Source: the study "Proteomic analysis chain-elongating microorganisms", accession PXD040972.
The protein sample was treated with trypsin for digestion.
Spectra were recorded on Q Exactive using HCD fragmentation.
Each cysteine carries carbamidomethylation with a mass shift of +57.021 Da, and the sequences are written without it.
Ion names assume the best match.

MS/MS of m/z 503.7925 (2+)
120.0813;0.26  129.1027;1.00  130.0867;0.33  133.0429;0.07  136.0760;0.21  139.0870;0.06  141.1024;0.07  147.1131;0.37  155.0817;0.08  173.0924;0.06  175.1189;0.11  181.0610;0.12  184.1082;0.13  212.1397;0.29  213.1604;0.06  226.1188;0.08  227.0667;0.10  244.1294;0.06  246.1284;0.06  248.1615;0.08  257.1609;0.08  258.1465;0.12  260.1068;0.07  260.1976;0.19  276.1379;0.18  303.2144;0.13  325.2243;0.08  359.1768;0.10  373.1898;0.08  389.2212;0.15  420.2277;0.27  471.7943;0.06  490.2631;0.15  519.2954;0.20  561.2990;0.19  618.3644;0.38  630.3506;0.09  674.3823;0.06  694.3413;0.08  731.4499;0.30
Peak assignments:
129.1027 y1-H2O
130.0867 y1-NH3
133.0429 imm C(cam)
147.1131 y1
212.1397 b2-CH4SO
260.1976 y2
276.1379 b2
325.2243 b3-CH4SO
359.1768 int(VVC)
373.1898 int(VCL)
389.2212 b3
420.2277 y3
471.7943 p-CH4SO++
519.2954 y4
618.3644 y5
731.4499 y6
Sequence: M(ox)KIVVCLK - secure, 99%
Modified residues: oxidation on M1
Formula: C44H83N11O11S2
Calculated mass: 1005.5715 Da
Explained intensity: 62%
Bonds covered: 6 of 7
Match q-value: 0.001
Order not fixed by the main ion series: M1-K2